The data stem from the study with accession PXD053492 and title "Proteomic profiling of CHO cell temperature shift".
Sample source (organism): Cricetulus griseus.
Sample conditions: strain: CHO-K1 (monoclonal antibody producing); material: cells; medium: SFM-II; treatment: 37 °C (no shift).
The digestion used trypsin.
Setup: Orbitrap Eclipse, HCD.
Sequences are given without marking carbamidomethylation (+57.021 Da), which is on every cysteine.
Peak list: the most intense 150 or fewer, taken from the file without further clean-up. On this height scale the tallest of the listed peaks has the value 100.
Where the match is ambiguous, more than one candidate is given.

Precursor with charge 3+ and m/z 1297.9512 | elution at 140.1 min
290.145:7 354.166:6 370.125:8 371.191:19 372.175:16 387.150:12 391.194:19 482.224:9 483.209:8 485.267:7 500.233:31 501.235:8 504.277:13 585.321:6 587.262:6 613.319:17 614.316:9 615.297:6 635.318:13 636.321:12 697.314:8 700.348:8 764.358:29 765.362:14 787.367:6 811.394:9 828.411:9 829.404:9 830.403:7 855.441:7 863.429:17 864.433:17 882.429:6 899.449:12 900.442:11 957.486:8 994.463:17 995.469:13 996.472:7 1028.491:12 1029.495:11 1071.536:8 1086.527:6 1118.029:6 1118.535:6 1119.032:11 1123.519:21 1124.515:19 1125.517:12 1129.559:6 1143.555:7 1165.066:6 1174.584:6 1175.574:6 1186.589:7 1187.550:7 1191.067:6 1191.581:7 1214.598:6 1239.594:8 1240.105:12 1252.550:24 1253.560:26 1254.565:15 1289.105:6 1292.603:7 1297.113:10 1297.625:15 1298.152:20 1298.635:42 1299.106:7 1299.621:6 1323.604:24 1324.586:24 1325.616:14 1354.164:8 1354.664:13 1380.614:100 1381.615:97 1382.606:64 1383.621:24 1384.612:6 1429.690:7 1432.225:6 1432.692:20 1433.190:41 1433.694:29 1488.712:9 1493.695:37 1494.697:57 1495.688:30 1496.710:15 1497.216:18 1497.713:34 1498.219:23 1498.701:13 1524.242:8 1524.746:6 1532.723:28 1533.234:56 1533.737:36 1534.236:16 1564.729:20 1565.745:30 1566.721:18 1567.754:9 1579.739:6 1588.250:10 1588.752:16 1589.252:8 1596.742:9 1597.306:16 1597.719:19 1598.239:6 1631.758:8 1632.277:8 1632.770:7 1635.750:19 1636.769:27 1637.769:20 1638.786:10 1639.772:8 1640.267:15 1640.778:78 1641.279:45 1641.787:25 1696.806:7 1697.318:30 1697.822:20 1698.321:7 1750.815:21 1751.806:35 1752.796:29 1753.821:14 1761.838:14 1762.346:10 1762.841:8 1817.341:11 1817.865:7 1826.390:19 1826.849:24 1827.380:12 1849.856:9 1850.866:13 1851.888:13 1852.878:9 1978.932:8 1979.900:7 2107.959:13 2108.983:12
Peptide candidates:
- LQEELSQAEGTIDELKEQ[Deamidated]VDAALGAEEMVEMLTDR, probability 80%
Measured neutral mass: 3890.832 Da
Peaks accounted for: 290.145 (y_2), 391.194 (y_3), 504.277 (y_4), 635.318 (y_5), 764.358 (y_6), 863.429 (y_7), 994.463 (y_8), 1123.519 (y_9), 1252.550 (y_10), 1323.604 (y_11), 1380.614 (y_12), 1493.695 (y_13), 1564.729 (y_14), 1635.750 (y_15), 1750.815 (y_16), 1849.856 (y_17), 1978.932 (y_18), 2107.959 (y_19), 1239.594 (y_22^2), 1432.692 (y_26^2), 1532.723 (y_28^2), 1596.742 (y_29^2), 1696.806 (y_31^2), 371.191 (b_3), 500.233 (b_4), 613.319 (b_5), 700.348 (b_6), 828.411 (b_7), 899.449 (b_8), 1028.491 (b_9), 957.486 (b_17^2), 1071.536 (b_19^2), 1488.712 (y_27-NH3^2), 1631.758 (y_30-NH3^2), 1817.341 (y_33-NH3^2), 354.166 (b_3-NH3), 482.224 (b_4-H2O), 483.209 (b_4-NH3), 811.394 (b_7-NH3), 882.429 (b_8-NH3), 1191.067 (b_22-H2O^2), 1850.866 (b_34-NH3^2), 585.321 (a_5), 372.175 (EEL internal), 387.150 (QEE internal), 501.235 (b_4 13C), 614.316 (b_5 13C), 765.362 (y_6 13C), 864.433 (y_7 13C), 995.469 (y_8 13C), 996.472 (y_8 13C2), 1029.495 (b_9 13C), 1124.515 (y_9 13C), 1125.517 (y_9 13C2), 1240.105 (y_22^2 13C), 1253.560 (y_10 13C), 1254.565 (y_10 13C2), 1381.615 (y_12 13C), 1433.190 (y_26^2 13C), 1433.694 (y_26^2 13C2), 1494.697 (y_13 13C), 1495.688 (y_13 13C2), 1533.234 (y_28^2 13C), 1533.737 (y_28^2 13C2), 1534.236 (y_28^2 13C3), 1565.745 (y_14 13C), 1751.806 (y_16 13C), 1752.796 (y_16 13C2)